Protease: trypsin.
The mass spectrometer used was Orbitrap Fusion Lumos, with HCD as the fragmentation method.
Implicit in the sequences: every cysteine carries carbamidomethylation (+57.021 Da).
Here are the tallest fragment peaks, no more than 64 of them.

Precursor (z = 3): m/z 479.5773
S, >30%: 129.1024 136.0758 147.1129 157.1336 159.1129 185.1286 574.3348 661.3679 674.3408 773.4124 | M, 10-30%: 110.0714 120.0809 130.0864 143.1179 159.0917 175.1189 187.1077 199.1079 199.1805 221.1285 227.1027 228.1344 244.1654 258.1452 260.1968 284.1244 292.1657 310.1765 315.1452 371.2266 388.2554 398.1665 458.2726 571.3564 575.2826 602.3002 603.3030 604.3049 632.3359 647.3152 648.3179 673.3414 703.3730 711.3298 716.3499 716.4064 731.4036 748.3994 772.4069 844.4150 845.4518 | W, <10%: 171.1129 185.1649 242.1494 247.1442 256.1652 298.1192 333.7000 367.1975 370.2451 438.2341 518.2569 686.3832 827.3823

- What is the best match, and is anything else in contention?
    KYPEGNSSWQIK	99%

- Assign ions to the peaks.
  147.11: y1+
260.20: y2+
388.26: y3+
574.33: y4+
661.37: y5+
748.40: y6+
292.17: b2+
518.26: b4+
575.28: b5+
129.10: y1-H2O+
130.09: y1-NH3+
370.25: y3-H2O+
371.23: y3-NH3+
284.12: PEG internal
398.17: PEGN internal
136.08: immonium Y
159.09: immonium W